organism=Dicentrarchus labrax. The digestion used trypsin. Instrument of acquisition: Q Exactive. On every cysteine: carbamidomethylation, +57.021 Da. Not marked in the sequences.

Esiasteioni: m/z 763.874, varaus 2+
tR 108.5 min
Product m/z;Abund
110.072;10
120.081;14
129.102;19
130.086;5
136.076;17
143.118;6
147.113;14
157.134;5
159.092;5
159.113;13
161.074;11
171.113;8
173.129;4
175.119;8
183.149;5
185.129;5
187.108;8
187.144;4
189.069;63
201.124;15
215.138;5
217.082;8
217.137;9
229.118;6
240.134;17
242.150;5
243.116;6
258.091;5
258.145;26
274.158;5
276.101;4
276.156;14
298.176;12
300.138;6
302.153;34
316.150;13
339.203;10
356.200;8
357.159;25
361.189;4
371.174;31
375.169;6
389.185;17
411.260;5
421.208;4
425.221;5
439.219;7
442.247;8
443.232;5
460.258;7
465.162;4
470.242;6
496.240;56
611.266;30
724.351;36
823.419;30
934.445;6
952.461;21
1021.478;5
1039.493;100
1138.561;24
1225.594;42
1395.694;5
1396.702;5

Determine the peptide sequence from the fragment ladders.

Neutral precursor mass: 1525.733 Da, from m/z 763.874 at charge 2+.

The y series is read from the C-terminus and starts from water plus a proton (19.018):
y1 147.113: +128.095 = K
y2 276.156: +129.043 = E
y3 439.219: +163.063 = Y
y4 496.240: +57.021 = G
y5 611.266: +115.026 = D
y6 724.351: +113.085 = L/I
y7 823.419: +99.068 = V
y8 952.461: +129.042 = E
y9 1039.493: +87.032 = S
y10 1138.561: +99.068 = V
y11 1225.594: +87.033 = S
y13 1395.694: +170.100 = maybe A + V, or G + L/I; order not shown
MH+ minus the last y ion: 131.05 = M

b ions read from the N-terminal end; the starting point is a proton (1.007):
b2 189.069: +188.062 = maybe G + M, or S + T; order not shown
b3 302.153: +113.084 = L/I
b4 389.185: +87.032 = S

The complement of y 1395.694 lies 57.01 from b 189.069: G

Record: peptide MGLSVSEVIDGYEK, matched; mass 1525.733 Da, calculated. Caveat: nothing in these steps tells L from I.

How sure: 99%
Assigned peaks: {"y1-H2O": 129.102, "y1-NH3": 130.086, "imm(Y)": 136.076, "int. GL-CO": 143.118, "y1": 147.113, "int. SV-CO": 159.113, "a2": 161.074, "int. GL": 171.113, "int. LS-CO": 173.129, "int. SV": 187.108, "b2": 189.069, "int. LS": 201.124, "int. SE": 217.082, "int. EV": 229.118, "y2-H2O": 258.145, "a3": 274.158, "y2": 276.156, "b3": 302.153, "int. VSE": 316.150, "a4": 361.189, "b4-H2O": 371.174, "b4": 389.185, "y3-H2O": 421.208, "y3": 439.219, "int. DGYE": 465.162, "b5-H2O": 470.242, "y4": 496.240, "y5": 611.266, "y6": 724.351, "y7": 823.419, "y8-H2O": 934.445, "y8": 952.461, "y9-H2O": 1021.478, "y9": 1039.493, "y10": 1138.561, "y11": 1225.594, "y13": 1395.694, "y13 M+1": 1396.702}